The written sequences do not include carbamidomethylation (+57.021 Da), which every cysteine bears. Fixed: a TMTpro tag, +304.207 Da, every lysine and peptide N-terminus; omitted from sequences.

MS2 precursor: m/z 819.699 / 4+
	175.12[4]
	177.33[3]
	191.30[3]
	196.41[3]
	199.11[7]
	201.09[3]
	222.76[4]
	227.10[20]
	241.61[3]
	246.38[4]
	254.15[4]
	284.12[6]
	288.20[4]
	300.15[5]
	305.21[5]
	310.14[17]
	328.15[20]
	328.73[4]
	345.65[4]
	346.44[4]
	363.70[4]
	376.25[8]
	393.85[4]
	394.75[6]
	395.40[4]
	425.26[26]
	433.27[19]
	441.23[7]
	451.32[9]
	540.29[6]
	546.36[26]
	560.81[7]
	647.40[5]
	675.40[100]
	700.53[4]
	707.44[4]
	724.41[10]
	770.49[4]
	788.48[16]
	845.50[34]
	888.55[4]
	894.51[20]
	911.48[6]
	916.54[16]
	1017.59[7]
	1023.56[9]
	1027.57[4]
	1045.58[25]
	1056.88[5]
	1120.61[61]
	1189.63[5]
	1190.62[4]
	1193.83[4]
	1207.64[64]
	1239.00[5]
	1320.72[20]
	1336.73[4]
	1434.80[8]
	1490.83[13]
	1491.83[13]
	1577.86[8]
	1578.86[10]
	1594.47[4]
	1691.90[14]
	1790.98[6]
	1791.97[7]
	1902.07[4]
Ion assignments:
m/z 675.40: b4
m/z 1207.64: y11
m/z 1120.61: y10
m/z 845.50: b6
m/z 546.36: b3
m/z 425.26: y3
m/z 1045.58: b8
m/z 894.51: y8
m/z 1320.72: y12
m/z 227.10: internal-EP
m/z 328.15: internal-PET
m/z 433.27: b2
m/z 310.14: internal-PET-H2O
m/z 916.54: b7
m/z 788.48: b5
m/z 1691.90: y16
m/z 1491.83: y14 iso1
m/z 1490.83: y14
m/z 724.41: y6
m/z 1578.86: y15 iso1
m/z 1023.56: y9
m/z 1577.86: y15
m/z 376.25: b1
m/z 441.23: internal-PETI
m/z 1017.59: a8
m/z 199.11: internal-EP-CO
m/z 1791.97: y17 iso1
m/z 560.81: y10++
m/z 540.29: y4
m/z 1790.98: y17
m/z 284.12: internal-PEG
m/z 305.21: cleaved tag
m/z 647.40: a4
m/z 300.15: internal-GLE
m/z 1189.63: y11-H2O
m/z 1027.57: b8-H2O
m/z 175.12: y1
m/z 888.55: a7
m/z 1190.62: y11-NH3
m/z 288.20: y2
m/z 201.09: internal-AE
Ranking:
#1 AGLELGAEPETIVNSGLISPEGLAIDHIR: almost certain
Modifications: only the fixed ones
Theoretical neutral mass: 3274.7734 Da
Backbone bonds with an ion: 22 of 28
Protein's organism: Homo sapiens
Order not fixed by the main ion series: P9-I12, G16-L17, G22-L23, A24-I25

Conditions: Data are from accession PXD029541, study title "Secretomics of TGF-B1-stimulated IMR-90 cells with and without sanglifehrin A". The sample originates from Homo sapiens. The study asks whether the natural product sanglifehrin A, which targets the collagen chaperone cyclophilin B, reduces collagen secretion by activated myofibroblasts. The secreted proteins of TGF-beta1-stimulated IMR-90 lung fibroblasts, with and without sanglifehrin A, were profiled by TMT-labelled quantitative proteomics. Each run holds a fraction of one multiplexed pool. Recorded for this sample: strain: IMR-90; material: lung fibroblast culture supernatant (secretome); method: TMT multiplexed, Orbitrap Fusion Lumos; extract: tryptic peptides. The sample was digested using trypsin.